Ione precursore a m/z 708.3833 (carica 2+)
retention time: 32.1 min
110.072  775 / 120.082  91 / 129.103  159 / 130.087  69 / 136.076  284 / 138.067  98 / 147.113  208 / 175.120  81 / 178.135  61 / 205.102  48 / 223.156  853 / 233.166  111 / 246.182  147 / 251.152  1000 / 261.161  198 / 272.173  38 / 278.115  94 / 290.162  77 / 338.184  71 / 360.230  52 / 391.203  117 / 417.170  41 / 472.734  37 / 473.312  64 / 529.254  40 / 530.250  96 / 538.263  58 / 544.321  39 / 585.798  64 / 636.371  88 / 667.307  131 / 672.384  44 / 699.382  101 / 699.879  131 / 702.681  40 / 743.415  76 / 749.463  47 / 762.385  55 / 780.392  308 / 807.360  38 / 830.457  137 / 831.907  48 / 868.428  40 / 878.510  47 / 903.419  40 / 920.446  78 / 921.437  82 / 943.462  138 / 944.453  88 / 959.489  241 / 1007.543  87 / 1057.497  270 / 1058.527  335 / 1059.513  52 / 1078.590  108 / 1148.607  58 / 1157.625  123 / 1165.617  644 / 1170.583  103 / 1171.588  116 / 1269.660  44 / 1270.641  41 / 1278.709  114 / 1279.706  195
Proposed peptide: HLSAEEIYNLVK 99%
PTMs: none
Elemental formula: C64H102N16O20
Calculated monoisotopic mass: 1414.7456 Da
Precursor mass error: +4.5 ppm
Share of listed intensity explained: 70%
Backbone bonds with an ion: 11 of 11
Order not shown by the fragments: none
Labelled peaks: 110.072 -> imm. H, 129.103 -> y1-18, 130.087 -> y1-17, 136.076 -> imm. Y, 147.113 -> y1, 223.156 -> a2, 246.182 -> y2, 251.152 -> b2, 278.115 -> int. YN, 338.184 -> b3, 391.203 -> b4-18, 473.312 -> y4, 529.254 -> b9^2+, 538.263 -> b5, 585.798 -> b10^2+, 636.371 -> y5, 667.307 -> b6, 699.382 -> precursor-18^2+, 699.879 -> precursor-17^2+, 749.463 -> y6, 762.385 -> b7-18, 780.392 -> b7, 878.510 -> y7, 943.462 -> b8, 1007.543 -> y8, 1057.497 -> b9, 1078.590 -> y9, 1148.607 -> y10-17, 1165.617 -> y10, 1170.583 -> b10, 1171.588 -> b10 isotope, 1269.660 -> b11, 1278.709 -> y11

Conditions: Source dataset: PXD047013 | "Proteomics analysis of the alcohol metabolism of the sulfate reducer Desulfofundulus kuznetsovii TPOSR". Taxonomy: Desulfofundulus sp. TPOSR. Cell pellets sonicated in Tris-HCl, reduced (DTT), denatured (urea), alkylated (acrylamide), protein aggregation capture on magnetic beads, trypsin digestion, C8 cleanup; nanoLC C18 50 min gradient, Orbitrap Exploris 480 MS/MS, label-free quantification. Sample conditions: strain: TPOSR (DSM 110707); genome: GCF_011393055.1; material: cells; treatment: lactate (20 mM) as electron donor; time: mid-exponential phase. Digestion protease: trypsin. Acquisition: HCD on Orbitrap Exploris 480.